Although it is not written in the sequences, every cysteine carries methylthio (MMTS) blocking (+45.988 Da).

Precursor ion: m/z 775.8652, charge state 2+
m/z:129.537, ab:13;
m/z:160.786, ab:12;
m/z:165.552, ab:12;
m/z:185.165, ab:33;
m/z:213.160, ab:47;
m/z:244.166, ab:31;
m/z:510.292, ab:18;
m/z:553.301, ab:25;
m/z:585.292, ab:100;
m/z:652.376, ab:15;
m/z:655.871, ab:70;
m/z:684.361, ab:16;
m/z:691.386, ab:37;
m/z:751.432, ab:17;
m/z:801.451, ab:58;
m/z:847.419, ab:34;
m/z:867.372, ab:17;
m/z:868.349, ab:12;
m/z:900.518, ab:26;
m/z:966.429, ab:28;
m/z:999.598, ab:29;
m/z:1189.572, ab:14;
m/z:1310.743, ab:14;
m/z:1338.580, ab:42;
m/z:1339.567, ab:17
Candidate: VLCGGDIYVPEDPK [strong]
Molecular formula: C68H107N15O22S2; Bonds covered: 6 of 13; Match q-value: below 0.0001; Taxon: Homo sapiens; Precursor neutral mass: 1549.716 Da; Order not shown by the fragments: V1-L2, G4-I7, P10-D12, P13-K14
Annotation: 585.29: y5, 213.16: b2, 1338.58: y12, 847.42: y7, 185.17: a2, 244.17: y2, 966.43: b9, 867.37: b8, 684.36: y6, 1189.57: y11

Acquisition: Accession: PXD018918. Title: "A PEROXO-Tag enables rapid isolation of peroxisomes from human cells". Sampled organism(s): Homo sapiens. The sample: strain: HEK293T; material: whole-cell lysate; extract: none (whole-cell digest); pool: Control-PEROXO and HA-PEROXO cells combined, high pH fractionated. The protease used was trypsin. Measured on Q Exactive HF-X.